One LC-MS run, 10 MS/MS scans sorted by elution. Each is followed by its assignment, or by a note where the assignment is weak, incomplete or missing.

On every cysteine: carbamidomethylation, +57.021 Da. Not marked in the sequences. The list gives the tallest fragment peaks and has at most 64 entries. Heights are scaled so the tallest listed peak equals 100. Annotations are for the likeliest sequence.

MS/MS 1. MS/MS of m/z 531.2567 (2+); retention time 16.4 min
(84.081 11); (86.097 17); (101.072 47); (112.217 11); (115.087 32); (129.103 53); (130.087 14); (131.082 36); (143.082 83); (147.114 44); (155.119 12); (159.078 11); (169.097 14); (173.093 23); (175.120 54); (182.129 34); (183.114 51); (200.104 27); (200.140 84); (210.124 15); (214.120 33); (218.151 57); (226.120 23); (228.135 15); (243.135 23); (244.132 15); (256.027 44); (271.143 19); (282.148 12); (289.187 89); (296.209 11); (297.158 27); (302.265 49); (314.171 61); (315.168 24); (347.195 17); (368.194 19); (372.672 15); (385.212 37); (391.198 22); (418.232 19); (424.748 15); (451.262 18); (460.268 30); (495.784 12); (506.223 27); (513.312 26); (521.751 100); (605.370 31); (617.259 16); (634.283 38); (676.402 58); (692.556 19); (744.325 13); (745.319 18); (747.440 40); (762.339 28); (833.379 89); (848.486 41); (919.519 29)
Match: unknown

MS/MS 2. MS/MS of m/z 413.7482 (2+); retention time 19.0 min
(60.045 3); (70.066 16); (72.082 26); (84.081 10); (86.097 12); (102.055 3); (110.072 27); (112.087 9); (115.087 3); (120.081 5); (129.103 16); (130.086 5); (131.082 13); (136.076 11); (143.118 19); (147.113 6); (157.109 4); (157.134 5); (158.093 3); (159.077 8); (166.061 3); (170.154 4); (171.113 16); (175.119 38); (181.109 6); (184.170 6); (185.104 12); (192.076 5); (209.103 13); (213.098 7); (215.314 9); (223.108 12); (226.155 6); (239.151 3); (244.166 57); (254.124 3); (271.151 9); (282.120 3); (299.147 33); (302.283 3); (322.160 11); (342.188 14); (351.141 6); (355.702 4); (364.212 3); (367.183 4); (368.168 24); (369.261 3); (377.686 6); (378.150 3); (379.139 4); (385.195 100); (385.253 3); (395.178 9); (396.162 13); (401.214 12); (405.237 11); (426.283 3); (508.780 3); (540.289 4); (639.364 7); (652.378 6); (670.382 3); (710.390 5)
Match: not identified

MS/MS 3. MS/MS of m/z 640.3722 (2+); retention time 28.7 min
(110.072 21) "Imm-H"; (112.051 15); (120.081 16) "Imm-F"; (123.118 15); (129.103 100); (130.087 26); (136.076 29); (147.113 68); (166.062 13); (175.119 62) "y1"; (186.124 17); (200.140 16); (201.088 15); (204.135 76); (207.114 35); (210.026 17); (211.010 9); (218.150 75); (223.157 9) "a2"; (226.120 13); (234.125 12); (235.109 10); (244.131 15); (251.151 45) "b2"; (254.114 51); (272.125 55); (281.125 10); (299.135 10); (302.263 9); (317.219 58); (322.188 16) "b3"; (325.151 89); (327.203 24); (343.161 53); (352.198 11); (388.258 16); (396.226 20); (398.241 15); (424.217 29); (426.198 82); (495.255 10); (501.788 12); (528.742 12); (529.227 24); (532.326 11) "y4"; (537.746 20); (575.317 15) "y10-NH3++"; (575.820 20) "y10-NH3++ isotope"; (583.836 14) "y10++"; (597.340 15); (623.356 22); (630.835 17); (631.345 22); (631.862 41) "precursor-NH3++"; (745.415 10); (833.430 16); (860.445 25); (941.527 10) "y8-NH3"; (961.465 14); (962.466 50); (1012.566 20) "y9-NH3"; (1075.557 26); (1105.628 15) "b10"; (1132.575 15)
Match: LHAAQARPFLR
Estimated confidence: favoured, 75%
Could also be: -

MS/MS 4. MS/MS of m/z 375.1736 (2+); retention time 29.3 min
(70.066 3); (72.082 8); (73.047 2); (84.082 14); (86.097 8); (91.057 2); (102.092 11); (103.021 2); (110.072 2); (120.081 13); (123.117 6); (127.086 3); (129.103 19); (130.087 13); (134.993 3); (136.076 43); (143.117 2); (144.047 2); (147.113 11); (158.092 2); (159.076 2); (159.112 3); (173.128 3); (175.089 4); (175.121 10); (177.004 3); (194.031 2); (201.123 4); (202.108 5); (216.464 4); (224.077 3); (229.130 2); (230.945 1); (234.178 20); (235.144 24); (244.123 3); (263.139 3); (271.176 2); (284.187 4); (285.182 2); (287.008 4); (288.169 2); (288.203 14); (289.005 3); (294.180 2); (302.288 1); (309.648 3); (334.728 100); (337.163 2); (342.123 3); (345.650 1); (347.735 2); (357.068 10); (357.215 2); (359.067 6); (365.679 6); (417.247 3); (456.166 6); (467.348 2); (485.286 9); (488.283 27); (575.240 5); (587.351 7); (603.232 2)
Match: not identified

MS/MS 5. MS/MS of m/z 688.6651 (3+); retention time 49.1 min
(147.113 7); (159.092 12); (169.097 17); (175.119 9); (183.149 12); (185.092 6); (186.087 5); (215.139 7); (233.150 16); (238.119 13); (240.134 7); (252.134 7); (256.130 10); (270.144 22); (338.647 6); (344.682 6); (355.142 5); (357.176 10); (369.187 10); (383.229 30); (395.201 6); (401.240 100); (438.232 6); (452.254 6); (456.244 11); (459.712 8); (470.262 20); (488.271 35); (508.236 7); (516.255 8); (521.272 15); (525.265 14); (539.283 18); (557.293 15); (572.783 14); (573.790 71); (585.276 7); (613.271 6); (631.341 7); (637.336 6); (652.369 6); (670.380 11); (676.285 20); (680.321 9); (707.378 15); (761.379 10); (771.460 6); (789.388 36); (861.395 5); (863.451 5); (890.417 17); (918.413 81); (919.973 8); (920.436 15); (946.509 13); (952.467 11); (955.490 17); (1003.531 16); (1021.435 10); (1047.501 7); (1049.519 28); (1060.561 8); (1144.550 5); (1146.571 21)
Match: no confident match

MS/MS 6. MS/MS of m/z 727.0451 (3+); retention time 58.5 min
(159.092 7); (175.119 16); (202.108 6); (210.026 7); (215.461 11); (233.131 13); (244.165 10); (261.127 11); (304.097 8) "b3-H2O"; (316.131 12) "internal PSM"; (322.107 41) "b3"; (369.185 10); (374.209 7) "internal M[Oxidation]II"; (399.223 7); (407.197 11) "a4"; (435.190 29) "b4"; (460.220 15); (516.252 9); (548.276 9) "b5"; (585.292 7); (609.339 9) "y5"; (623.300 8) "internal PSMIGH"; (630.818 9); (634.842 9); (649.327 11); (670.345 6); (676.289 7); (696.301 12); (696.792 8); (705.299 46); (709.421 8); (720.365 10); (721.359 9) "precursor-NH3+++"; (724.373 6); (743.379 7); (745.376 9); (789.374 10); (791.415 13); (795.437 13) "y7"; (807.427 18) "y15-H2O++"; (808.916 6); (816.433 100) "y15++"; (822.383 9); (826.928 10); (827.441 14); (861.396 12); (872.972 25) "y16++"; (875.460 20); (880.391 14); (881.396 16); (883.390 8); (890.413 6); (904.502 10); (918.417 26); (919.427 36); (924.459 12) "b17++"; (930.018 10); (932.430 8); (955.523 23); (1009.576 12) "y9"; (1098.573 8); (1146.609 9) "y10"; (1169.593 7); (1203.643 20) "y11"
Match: SSM[Oxidation]IIPSMIGHTISVYNGKK
Estimated confidence: probable, 90%
Could also be: -
Order not shown by the fragments: S1-M3, P6-I9, T12-I13, S14-V15, Y16-N17, G18-K20

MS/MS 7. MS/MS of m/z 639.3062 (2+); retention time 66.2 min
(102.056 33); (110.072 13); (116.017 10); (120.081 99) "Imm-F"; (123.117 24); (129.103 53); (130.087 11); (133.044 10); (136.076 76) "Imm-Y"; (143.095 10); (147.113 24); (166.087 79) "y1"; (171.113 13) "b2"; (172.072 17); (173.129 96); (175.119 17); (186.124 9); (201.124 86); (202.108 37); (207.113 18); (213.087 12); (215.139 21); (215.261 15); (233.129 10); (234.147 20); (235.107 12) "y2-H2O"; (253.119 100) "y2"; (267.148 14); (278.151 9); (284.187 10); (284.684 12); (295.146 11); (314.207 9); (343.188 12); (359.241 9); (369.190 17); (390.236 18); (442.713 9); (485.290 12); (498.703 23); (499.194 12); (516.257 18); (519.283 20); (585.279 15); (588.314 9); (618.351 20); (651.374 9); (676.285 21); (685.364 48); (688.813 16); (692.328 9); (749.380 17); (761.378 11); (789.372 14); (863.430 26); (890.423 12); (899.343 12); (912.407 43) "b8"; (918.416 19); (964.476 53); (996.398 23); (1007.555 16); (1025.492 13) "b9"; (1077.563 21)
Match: IGYGKDDYISF
Estimated confidence: favoured, 80%
Could also be: -

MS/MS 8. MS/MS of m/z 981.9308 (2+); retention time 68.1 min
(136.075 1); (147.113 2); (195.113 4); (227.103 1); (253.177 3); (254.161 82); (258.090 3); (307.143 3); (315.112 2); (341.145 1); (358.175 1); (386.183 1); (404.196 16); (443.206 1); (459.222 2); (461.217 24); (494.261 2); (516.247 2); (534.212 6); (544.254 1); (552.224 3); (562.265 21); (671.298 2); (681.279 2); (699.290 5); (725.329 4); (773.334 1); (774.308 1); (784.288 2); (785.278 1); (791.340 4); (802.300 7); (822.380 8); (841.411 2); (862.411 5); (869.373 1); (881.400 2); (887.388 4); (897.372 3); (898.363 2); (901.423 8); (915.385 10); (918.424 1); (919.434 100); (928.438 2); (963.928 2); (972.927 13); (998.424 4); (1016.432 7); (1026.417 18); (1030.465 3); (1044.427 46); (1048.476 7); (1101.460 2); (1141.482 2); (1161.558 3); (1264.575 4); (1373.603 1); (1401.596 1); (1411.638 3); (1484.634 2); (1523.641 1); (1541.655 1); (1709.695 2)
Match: no peptide assigned

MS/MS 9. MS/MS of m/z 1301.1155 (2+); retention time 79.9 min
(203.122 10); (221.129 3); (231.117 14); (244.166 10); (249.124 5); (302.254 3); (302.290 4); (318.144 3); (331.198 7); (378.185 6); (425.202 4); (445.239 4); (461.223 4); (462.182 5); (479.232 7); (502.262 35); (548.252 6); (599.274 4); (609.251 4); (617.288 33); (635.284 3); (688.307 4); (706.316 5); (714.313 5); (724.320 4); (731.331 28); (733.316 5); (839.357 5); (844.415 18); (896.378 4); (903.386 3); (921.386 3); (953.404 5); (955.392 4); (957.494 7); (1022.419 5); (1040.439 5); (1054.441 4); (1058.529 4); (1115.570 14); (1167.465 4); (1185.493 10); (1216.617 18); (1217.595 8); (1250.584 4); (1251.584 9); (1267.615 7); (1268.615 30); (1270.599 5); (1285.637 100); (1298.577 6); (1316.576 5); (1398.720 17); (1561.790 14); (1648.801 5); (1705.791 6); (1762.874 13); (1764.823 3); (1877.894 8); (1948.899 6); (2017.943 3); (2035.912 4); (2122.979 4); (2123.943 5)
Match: not identified

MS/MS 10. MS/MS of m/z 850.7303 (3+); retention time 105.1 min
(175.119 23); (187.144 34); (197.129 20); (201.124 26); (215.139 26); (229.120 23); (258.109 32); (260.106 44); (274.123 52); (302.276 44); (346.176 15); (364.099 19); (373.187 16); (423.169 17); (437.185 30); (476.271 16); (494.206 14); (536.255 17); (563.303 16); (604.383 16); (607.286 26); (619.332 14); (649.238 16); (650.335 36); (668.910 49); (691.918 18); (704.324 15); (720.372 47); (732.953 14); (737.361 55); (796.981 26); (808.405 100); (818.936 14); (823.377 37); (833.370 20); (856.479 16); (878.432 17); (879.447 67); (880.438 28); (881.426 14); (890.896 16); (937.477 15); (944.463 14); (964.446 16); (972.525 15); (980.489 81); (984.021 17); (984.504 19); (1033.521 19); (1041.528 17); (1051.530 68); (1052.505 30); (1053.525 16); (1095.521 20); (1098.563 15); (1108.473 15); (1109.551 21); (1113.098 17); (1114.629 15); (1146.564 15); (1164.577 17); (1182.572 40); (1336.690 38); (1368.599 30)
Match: no reliable match

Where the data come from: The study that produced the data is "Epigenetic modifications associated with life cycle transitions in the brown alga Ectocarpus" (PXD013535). Sampled organism(s): Ectocarpus siliculosus. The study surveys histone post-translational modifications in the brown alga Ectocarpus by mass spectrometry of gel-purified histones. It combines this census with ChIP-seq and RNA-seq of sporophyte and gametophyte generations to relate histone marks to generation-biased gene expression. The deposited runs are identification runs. Sample conditions: strain: Ec32; material: histones from isolated nuclei; extract: acid-extracted histones, SDS-PAGE gel band, protease digest. Proteolysis: trypsin. Which instrument and fragmentation? Q Exactive HF-X and HCD.